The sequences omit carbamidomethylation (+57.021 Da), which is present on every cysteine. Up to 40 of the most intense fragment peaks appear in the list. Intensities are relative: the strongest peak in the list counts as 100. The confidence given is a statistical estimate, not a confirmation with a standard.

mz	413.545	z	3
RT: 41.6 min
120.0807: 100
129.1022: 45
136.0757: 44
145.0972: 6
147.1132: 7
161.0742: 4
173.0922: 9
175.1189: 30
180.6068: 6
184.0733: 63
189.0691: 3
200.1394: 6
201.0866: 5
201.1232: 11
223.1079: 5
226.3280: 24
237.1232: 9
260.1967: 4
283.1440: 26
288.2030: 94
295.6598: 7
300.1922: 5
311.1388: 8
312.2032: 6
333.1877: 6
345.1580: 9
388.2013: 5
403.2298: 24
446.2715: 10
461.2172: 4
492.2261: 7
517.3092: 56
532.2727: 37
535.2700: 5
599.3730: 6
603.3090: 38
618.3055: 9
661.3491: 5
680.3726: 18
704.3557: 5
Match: AKGMFTAEDLR
Posterior probability: 0.99
Elemental formula: C53H87N15O17S
Calculated mass: 1237.6125 Da
Bonds covered: 8 of 10
Residues the ladder does not order: A1-K2, G3-M4
Fragment assignments:
120.0807: 100 = b(3)-H2O++
129.1022: 45 = unknown
136.0757: 44 = unknown
145.0972: 6 = internal-TA-CO
147.1132: 7 = unknown
161.0742: 4 = internal-GM-CO
173.0922: 9 = internal-TA
175.1189: 30 = y(1)
180.6068: 6 = unknown
184.0733: 63 = unknown
189.0691: 3 = internal-GM
200.1394: 6 = b(2)
201.0866: 5 = internal-AE
201.1232: 11 = unknown
223.1079: 5 = unknown
226.3280: 24 = unknown
237.1232: 9 = unknown
260.1967: 4 = unknown
283.1440: 26 = unknown
288.2030: 94 = y(2)
295.6598: 7 = unknown
300.1922: 5 = unknown
311.1388: 8 = unknown
312.2032: 6 = unknown
333.1877: 6 = unknown
345.1580: 9 = unknown
388.2013: 5 = b(4)
403.2298: 24 = y(3)
446.2715: 10 = unknown
461.2172: 4 = unknown
492.2261: 7 = unknown
517.3092: 56 = unknown
532.2727: 37 = y(4)
535.2700: 5 = b(5)
599.3730: 6 = unknown
603.3090: 38 = y(5)
618.3055: 9 = b(6)-H2O
661.3491: 5 = unknown
680.3726: 18 = unknown
704.3557: 5 = y(6)
Apparently also in the isolation window: FYALSAR, 2+, precursor 414.22. Ions: b(2) 311.1388, y(3) 333.1877, y(4) 446.2715, y(5) 517.3092, y(6) 680.3726

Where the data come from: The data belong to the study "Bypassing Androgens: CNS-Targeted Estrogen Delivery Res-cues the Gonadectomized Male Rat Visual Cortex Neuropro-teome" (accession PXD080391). Sample: Rattus norvegicus. Conditions of this sample: strain: Brown Norway; material: visual cortex. The proteins had been digested by trypsin. Measurements were performed with Orbitrap Exploris 480 as the instrument.